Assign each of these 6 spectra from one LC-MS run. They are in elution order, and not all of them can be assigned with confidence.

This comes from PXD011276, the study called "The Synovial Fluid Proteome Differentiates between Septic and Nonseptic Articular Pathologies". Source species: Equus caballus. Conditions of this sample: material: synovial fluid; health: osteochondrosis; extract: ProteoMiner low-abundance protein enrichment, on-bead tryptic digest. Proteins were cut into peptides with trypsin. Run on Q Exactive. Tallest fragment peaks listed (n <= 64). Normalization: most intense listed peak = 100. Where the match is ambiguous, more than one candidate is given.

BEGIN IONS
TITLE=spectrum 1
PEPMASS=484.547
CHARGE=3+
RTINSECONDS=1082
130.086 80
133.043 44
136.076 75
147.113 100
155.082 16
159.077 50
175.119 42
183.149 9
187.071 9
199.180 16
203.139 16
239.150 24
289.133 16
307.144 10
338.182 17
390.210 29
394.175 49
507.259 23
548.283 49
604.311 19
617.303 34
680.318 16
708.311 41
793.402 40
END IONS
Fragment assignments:
147.113  y1
307.144  y2
394.175  y3
507.259  y4
604.311  y5
187.071  b2
130.086  y1-17
289.133  y2-18
159.077  a2
155.082  internal GP
133.043  imm C(cam)
Rank 1: DAC[+57.0215]KGDSGGPLSC[+57.0215]K
Confidence: 90%
Alternative assignments: none found

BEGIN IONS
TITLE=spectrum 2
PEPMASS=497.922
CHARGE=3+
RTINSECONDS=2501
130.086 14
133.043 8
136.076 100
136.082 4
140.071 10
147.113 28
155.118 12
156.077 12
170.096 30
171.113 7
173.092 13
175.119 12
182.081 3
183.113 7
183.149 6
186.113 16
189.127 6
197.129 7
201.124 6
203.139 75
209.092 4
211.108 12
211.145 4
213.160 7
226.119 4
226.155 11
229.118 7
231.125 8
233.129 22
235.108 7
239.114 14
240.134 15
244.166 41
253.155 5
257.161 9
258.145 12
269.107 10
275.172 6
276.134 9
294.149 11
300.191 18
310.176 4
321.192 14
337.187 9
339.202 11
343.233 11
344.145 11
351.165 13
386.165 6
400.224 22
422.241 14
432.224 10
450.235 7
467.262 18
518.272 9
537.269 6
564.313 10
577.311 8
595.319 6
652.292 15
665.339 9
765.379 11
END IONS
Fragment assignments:
147.113  y1
275.172  y2
422.241  y3
537.269  y4
652.292  y5
765.379  y6
240.134  b2
339.202  b3
467.262  b4
564.313  b5
130.086  y1-17
257.161  y2-18
258.145  y2-17
321.192  b3-18
450.235  b4-17
344.145  internal LDD
136.076  imm Y
Rank 1: [-17.0265]-QKVQPYLDDFQK
Confidence: 99%
Alternative assignments: none found

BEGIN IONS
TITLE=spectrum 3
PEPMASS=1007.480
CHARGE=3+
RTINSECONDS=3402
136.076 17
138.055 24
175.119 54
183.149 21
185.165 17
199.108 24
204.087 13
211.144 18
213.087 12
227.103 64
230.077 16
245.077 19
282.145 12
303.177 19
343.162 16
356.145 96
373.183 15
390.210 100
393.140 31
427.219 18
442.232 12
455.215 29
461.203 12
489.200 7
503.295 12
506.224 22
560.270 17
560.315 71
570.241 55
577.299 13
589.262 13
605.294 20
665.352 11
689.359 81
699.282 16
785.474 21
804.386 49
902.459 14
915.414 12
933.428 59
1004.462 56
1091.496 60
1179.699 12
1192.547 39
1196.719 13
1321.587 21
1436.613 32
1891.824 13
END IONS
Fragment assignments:
175.119  y1
303.177  y2
390.210  y3
503.295  y4
560.315  y5
689.359  y6
804.386  y7
933.428  y8
1004.462  y9
1091.496  y10
1192.547  y11
1321.587  y12
1436.613  y13
442.232  b4
605.294  b5
373.183  y3-17
915.414  y8-18
902.459  b8-18
185.165  a2
577.299  a5
183.149  internal PL-28
199.108  internal TP
211.144  internal PL
227.103  internal PE
230.077  internal DN
245.077  internal DE
343.162  internal LDN
356.145  internal PEE
393.140  internal DNY
455.215  internal PEEV
506.224  internal LDNY
570.241  internal PEEVD
665.352  internal PLPEEV
699.282  internal PEEVDE
136.076  imm Y
Rank 1: VLDNYLTTPLPEEVDETSAEDEGISQR
Confidence: 99%
Alternative assignments: none found

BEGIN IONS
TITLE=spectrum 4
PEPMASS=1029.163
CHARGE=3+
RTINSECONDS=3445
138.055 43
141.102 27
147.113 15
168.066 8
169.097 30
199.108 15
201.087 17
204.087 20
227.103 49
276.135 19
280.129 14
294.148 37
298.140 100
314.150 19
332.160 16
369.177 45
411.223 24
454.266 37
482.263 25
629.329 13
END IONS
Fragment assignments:
147.113  y1
294.148  y2
169.097  b2
298.140  b3
369.177  b4
482.263  b5
629.329  b6
276.135  y2-18
280.129  b3-18
141.102  a2
454.266  a5
199.108  internal PE-28
201.087  internal EA
227.103  internal PE
314.150  internal PSF-18
332.160  internal PSF
411.223  internal PEAL
Rank 1: APEALFQPSFLGMESSGIHETTFNSIM[+15.9949]K
Confidence: 60%
Alternative assignments: APEALFQPSFLGM[+15.9949]ESSGIHETTFNSIMK, probability 30%
Localization is not certain.

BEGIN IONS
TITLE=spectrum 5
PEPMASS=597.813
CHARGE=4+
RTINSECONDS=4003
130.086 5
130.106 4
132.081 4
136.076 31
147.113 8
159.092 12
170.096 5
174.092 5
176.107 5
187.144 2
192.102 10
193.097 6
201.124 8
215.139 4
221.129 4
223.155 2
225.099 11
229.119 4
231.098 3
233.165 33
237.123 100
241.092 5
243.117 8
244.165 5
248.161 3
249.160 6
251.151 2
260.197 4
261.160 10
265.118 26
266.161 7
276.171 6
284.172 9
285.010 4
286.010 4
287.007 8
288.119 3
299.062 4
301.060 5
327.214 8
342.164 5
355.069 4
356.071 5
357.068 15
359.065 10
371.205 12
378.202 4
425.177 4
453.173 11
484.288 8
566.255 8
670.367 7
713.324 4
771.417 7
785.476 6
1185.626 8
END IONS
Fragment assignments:
147.113  y1
284.172  y2
371.205  y3
484.288  y4
670.367  y5
771.417  y6
1185.626  y10
265.118  b2
378.202  b3
130.086  y1-17
266.161  y2-18
237.123  a2
187.144  internal IT-28
201.124  internal LS
215.139  internal IT
223.155  internal HI-28
225.099  internal SH
229.119  internal ID
231.098  internal TE
233.165  internal IF-28
251.151  internal HI
261.160  internal IF
453.173  internal DEAH
136.076  imm Y
159.092  imm W
Rank 1: TYIFIDEAHITEALTWLSHK
Confidence: 90%
Alternative assignments: none found

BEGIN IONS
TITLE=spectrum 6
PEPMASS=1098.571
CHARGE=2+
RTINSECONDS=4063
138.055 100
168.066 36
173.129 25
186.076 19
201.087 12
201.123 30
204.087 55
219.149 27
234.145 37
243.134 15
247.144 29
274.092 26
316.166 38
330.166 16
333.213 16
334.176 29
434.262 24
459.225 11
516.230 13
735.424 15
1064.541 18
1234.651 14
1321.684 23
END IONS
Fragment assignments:
234.145  y2
333.213  y3
434.262  y4
735.424  y7
1064.541  y10
1234.651  y12
1321.684  y13
247.144  b2
334.176  b3
316.166  b3-18
219.149  a2
173.129  internal SL-28
201.087  internal EA
201.123  internal SL
243.134  internal LE
330.166  internal SLE
Rank 1: VFSLEADLSGIAEETSLTVSK
Confidence: 90%
Alternative assignments: none found